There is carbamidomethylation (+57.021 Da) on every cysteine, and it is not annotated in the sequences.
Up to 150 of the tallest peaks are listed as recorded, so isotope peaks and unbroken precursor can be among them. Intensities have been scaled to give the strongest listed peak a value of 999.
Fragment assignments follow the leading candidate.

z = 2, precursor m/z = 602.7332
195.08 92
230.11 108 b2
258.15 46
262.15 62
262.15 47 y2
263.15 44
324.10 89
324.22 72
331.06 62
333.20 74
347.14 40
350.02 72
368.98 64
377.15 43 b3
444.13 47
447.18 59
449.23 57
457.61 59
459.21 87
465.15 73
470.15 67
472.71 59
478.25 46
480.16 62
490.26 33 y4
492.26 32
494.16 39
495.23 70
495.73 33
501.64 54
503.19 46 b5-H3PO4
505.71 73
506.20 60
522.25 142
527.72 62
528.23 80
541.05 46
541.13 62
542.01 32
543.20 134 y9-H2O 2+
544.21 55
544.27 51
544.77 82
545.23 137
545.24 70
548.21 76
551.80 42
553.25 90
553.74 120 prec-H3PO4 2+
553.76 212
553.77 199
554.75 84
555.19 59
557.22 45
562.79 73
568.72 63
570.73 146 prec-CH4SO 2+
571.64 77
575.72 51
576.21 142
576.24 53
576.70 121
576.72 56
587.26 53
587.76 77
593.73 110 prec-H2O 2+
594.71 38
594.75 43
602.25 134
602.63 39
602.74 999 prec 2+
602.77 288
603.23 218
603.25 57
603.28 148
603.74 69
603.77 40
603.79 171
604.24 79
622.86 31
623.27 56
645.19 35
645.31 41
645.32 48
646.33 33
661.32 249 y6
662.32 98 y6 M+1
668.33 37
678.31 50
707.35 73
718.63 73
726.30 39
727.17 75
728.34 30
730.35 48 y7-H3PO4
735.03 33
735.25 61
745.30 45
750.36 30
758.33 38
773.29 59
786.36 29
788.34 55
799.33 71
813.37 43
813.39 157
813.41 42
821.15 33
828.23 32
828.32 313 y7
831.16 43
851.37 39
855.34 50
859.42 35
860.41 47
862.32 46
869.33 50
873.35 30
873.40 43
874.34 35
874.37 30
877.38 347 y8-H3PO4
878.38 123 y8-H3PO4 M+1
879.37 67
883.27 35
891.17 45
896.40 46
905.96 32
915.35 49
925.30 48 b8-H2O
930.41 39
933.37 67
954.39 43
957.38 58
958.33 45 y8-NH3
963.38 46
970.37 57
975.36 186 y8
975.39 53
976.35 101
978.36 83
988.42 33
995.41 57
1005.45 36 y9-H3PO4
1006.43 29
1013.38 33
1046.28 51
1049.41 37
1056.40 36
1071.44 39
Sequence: TQM[+15.9949]S[+79.9663]GNEVSR, confident
Modified residues: oxidation on M3 and phosphorylation on S4 | Cleavages seen: 5 of 9 | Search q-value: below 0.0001 | Protein match: HLA class II histocompatibility antigen, DO beta chain (HLA-DOB, P13765) | Residues: 256-265

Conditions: Sample from Homo sapiens. The digest was prepared with trypsin. Note that the instrument was autoflex.